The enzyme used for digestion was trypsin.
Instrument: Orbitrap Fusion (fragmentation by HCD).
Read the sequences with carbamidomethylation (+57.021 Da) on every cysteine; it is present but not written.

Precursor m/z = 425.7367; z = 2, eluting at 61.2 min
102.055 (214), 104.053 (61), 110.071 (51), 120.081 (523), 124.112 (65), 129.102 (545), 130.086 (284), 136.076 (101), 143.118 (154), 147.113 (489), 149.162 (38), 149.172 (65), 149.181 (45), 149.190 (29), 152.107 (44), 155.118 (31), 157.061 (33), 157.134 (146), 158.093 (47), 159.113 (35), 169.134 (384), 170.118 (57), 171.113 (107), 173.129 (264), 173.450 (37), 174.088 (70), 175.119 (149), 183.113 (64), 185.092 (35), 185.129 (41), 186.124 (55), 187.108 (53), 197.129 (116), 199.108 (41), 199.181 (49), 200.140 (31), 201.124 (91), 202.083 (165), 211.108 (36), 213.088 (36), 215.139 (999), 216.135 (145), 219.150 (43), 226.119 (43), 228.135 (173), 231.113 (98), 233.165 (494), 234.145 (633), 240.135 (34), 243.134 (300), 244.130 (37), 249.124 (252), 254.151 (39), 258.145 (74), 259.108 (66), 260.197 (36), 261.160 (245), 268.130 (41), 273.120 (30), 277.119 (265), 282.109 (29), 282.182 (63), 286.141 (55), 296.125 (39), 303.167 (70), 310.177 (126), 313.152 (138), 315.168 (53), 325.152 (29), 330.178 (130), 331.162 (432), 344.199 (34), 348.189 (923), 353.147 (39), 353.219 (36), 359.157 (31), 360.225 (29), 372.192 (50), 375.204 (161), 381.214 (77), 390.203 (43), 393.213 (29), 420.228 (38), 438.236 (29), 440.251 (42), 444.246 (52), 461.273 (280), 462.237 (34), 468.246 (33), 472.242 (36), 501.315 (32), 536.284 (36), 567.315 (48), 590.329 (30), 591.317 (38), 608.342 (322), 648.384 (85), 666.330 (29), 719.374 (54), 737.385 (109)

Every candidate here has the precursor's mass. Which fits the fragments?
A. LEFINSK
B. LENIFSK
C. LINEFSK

(A)

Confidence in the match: near certain, 99%
Ion assignments: 215.139 -> a2; 348.189 -> y3; 234.145 -> y2; 129.102 -> y1-18; 120.081 -> imm. F; 233.165 -> FI-28 internal; 147.113 -> y1; 331.162 -> y3-17; 608.342 -> y5; 243.134 -> b2; 130.086 -> y1-17; 461.273 -> y4; 277.119 -> EF internal; 249.124 -> EF-28 internal; 261.160 -> FI internal; 102.055 -> imm. E; 228.135 -> IN internal; 202.083 -> NS internal; 375.204 -> FIN internal; 216.135 -> y2-18; 330.178 -> y3-18; 737.385 -> y6; 174.088 -> NS-28 internal; 259.108 -> EF-18 internal; 719.374 -> y6-18; 315.168 -> INS internal; 444.246 -> y4-17; 372.192 -> b3-18; 390.203 -> b3; 591.317 -> y5-17; 462.237 -> FINS internal; 200.140 -> IN-28 internal; 590.329 -> y5-18